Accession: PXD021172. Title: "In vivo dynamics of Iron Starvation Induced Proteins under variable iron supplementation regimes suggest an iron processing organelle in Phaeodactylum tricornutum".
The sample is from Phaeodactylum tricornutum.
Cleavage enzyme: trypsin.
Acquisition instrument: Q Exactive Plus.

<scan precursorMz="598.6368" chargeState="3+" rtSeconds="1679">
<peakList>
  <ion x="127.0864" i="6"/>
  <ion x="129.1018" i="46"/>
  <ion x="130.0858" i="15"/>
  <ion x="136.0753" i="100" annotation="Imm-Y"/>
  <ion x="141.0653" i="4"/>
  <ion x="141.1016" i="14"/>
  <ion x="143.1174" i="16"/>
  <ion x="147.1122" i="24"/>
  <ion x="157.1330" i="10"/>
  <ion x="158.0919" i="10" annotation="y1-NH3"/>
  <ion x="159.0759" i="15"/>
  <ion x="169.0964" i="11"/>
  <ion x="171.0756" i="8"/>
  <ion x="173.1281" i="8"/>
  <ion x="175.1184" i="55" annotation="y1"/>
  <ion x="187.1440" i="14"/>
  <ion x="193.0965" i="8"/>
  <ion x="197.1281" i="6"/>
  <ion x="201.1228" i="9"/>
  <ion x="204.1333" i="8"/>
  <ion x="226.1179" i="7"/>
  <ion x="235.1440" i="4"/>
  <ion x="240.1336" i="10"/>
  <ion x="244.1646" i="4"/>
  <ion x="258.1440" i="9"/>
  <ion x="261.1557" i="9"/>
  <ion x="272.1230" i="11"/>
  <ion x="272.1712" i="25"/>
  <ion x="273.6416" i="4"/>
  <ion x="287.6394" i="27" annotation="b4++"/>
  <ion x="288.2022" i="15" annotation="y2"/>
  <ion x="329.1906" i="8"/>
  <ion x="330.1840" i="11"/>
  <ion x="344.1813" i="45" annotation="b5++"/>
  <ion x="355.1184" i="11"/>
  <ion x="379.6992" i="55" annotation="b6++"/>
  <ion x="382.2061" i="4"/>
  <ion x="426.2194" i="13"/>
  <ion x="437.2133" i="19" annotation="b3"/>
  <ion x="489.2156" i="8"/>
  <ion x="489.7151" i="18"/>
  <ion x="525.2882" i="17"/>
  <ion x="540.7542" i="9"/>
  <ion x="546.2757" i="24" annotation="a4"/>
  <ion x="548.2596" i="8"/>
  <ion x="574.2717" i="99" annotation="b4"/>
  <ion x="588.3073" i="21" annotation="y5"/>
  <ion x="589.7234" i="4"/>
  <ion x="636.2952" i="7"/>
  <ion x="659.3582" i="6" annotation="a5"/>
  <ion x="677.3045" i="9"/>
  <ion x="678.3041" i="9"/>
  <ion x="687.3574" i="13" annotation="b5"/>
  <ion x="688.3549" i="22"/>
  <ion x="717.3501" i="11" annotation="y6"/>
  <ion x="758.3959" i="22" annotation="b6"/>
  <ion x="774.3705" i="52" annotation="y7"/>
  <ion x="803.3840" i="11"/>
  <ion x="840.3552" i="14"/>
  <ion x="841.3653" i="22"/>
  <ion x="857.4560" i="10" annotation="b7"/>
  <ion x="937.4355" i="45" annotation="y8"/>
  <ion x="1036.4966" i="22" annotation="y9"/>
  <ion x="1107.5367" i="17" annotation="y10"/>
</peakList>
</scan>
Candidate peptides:
  (cam)-HLEHIAVYGEGNELR (confidence 0.45)
  H(cam)LEHIAVYGEGNELR (confidence 0.15)
  HLE(cam)HIAVYGEGNELR (confidence 0.10)
  something else (confidence 0.30)
Neutral mass: 1792.889 Da